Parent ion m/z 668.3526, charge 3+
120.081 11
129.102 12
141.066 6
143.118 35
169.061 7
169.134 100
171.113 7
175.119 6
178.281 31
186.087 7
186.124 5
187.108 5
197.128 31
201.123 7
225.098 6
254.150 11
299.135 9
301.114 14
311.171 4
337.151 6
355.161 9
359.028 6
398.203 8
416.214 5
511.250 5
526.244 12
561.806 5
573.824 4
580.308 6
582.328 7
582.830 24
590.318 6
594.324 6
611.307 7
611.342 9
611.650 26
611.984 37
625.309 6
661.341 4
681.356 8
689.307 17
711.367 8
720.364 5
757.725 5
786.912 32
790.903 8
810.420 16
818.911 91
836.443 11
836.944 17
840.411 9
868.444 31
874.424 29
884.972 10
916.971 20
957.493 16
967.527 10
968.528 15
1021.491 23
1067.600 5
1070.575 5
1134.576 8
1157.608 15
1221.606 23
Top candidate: AVPVGGTTVSLFGKYGM[+15.9949]FR
How sure: very high
Formula: C92H143N23O25S; Calculated monoisotopic mass: 2002.0346 Da; Mass error: +0.7 ppm; Matched intensity: 57%; Bond coverage: 11 of 18; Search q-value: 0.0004; Source protein: Phosphatidylinositol 3-kinase catalytic subunit type 3 (PIK3C3, Q8NEB9); Position in protein: 119-137; Protein's organism: Homo sapiens; Observed mass: 2002.036 Da
Identified fragments:
120.081 11 imm. F
129.102 12 unknown
141.066 6 unknown
143.118 35 a2
169.061 7 unknown
169.134 100 unknown
171.113 7 b2
175.119 6 y1
178.281 31 unknown
186.087 7 unknown
186.124 5 unknown
187.108 5 unknown
197.128 31 unknown
201.123 7 unknown
225.098 6 unknown
254.150 11 int PVG
299.135 9 unknown
301.114 14 unknown
311.171 4 int PVGG
337.151 6 unknown
355.161 9 unknown
359.028 6 unknown
398.203 8 unknown
416.214 5 unknown
511.250 5 y8 2+
526.244 12 y4
561.806 5 unknown
573.824 4 unknown
580.308 6 unknown
582.328 7 b7
582.830 24 unknown
590.318 6 unknown
594.324 6 unknown
611.307 7 y10 2+
611.342 9 unknown
611.650 26 y17 3+
611.984 37 y17 3+ isotope
625.309 6 y5-CH4SO
661.341 4 unknown
681.356 8 unknown
689.307 17 y5
711.367 8 y12 2+
720.364 5 unknown
757.725 5 unknown
786.912 32 y15-CH4SO 2+
790.903 8 unknown
810.420 16 y7-CH4SO
818.911 91 y15 2+
836.443 11 y16-CH4SO 2+
836.944 17 y16-CH4SO 2+ isotope
840.411 9 unknown
868.444 31 y16 2+
874.424 29 y7
884.972 10 y17-CH4SO 2+
916.971 20 y17 2+
957.493 16 y18-H2O 2+
967.527 10 unknown
968.528 15 unknown
1021.491 23 y8
1067.600 5 unknown
1070.575 5 y9-CH4SO
1134.576 8 y9
1157.608 15 y10-CH4SO
1221.606 23 y10

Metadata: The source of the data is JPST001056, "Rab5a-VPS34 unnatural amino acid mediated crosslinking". Organism of origin: Homo sapiens. The study maps where GTP-bound Rab5a binds the human VPS34 lipid kinase complex II, using a Rab5a mutant carrying the crosslinking unnatural amino acid BrCO6K at position 84. Purified VPS34 alone or complex II was incubated with Rab5a-GTP-BrCO6K. The crosslinked gel band near 126 kDa from each reaction was analysed by LC-MS/MS to identify crosslinked residues. The sample: material: SDS-PAGE gel band of crosslinked product (~126 kDa); treatment: crosslinking with Rab5a(Q79L)-GTP carrying BrCO6K at position 84; crosslinking partner: VPS34 complex II. The digest was prepared with trypsin. Mass spectrometer used: Orbitrap Fusion Lumos.